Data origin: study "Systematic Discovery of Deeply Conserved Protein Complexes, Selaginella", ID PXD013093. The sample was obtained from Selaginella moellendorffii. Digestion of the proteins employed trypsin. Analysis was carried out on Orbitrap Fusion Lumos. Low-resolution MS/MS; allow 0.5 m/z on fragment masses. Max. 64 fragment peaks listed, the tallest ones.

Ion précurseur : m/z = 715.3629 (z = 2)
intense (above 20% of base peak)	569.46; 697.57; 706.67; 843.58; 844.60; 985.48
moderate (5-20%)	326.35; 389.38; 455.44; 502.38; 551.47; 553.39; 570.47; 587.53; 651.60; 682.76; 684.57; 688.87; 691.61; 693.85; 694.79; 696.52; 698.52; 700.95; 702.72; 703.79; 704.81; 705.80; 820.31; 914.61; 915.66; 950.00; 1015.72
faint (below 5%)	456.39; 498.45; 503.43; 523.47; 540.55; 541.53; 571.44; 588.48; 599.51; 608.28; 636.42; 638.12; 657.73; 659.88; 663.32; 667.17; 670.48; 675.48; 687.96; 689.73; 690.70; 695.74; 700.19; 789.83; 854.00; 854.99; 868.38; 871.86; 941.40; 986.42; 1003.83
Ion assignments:
843.58 → y(7)
914.61 → y(8)
1015.72 → y(9)
587.53 → b(6)
684.57 → b(7)
502.38 → y(4)-H2O
498.45 → b(5)-H2O
569.46 → b(6)-H2O
706.67 → precursor-H2O++
570.47 → b(6)-H2O 13C
588.48 → b(6) 13C
844.60 → y(7) 13C
915.66 → y(8) 13C
Peptide call: LTSLTAPPEDETR
Est. probability: 0.90
Mods: none; Chemical formula: C60H100N16O24; Calculated mass: 1428.7096 Da; Bonds covered: 4 of 12; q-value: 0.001; Measured neutral mass: 1428.711 Da